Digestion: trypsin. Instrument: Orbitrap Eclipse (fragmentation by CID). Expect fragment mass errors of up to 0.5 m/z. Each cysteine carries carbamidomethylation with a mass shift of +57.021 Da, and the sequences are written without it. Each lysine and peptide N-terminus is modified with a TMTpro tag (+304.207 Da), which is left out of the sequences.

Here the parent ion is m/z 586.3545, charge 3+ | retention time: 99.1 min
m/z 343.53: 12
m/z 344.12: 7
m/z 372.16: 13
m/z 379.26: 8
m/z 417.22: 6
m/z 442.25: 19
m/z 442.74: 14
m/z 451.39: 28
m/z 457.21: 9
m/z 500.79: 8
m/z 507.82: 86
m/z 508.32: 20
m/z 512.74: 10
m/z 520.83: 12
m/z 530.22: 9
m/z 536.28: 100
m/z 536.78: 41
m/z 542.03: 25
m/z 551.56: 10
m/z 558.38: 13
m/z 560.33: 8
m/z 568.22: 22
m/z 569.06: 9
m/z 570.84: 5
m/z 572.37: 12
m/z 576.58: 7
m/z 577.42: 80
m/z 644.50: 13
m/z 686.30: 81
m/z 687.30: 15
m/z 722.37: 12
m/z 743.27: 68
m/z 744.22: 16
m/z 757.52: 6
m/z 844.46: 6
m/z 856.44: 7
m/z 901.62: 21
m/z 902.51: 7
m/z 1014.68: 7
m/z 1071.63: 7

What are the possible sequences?
LLLLSGIGPGDELR
How sure: 99%
Could also be: n/a

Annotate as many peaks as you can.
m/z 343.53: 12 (?)
m/z 344.12: 7 (?)
m/z 372.16: 13 (y7++)
m/z 379.26: 8 (?)
m/z 417.22: 6 (y3)
m/z 442.25: 19 (?)
m/z 442.74: 14 (?)
m/z 451.39: 28 (b6++)
m/z 457.21: 9 (y9++)
m/z 500.79: 8 (y10++)
m/z 507.82: 86 (b7++)
m/z 508.32: 20 (?)
m/z 512.74: 10 (?)
m/z 520.83: 12 (?)
m/z 530.22: 9 (?)
m/z 536.28: 100 (b8++)
m/z 536.78: 41 (?)
m/z 542.03: 25 (?)
m/z 551.56: 10 (?)
m/z 558.38: 13 (?)
m/z 560.33: 8 (?)
m/z 568.22: 22 (?)
m/z 569.06: 9 (?)
m/z 570.84: 5 (?)
m/z 572.37: 12 (?)
m/z 576.58: 7 (?)
m/z 577.42: 80 (?)
m/z 644.50: 13 (b3)
m/z 686.30: 81 (y6)
m/z 687.30: 15 (y6 13C)
m/z 722.37: 12 (?)
m/z 743.27: 68 (y7)
m/z 744.22: 16 (y7 13C)
m/z 757.52: 6 (b4)
m/z 844.46: 6 (b5)
m/z 856.44: 7 (y8)
m/z 901.62: 21 (b6)
m/z 902.51: 7 (b6 13C)
m/z 1014.68: 7 (b7)
m/z 1071.63: 7 (b8)